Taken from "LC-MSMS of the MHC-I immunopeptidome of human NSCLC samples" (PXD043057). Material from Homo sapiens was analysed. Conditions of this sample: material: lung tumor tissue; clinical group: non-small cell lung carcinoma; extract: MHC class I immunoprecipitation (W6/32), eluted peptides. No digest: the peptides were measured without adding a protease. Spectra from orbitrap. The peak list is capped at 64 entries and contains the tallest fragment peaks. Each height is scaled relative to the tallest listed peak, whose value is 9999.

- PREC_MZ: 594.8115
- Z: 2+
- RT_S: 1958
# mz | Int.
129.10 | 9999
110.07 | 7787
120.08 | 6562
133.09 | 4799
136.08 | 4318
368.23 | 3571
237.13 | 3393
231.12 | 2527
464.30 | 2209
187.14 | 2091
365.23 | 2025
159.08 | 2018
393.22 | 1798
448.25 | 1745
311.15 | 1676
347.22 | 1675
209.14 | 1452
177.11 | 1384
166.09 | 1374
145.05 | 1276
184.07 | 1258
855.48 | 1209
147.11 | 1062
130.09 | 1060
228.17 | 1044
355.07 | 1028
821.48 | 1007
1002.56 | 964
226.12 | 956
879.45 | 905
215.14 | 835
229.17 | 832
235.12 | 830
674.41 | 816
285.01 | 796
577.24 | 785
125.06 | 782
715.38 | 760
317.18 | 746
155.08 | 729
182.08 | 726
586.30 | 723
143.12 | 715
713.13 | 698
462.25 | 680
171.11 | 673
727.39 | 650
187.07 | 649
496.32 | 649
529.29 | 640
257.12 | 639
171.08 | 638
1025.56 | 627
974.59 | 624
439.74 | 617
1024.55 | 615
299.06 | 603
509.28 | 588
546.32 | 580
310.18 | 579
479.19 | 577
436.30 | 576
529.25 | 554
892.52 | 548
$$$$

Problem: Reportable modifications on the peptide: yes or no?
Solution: No reportable modification.

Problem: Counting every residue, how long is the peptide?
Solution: The peptide is 9 residues long.

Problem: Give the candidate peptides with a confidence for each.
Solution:
#1 DAFKRFNKY | high

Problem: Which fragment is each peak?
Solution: 120.08 imm F, 136.08 imm Y, 159.08 a2, 182.08 y1, 187.07 b2, 310.18 y2, 586.30 prec-NH3(2+), 727.39 y5, 855.48 y6, 879.45 b7, 1002.56 y7

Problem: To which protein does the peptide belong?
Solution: Short transient receptor potential channel 4-associated protein (TRPC4AP, Q8TEL6), residues 595 to 603.

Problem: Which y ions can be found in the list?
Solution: y1, y2, y5, y6 and y7.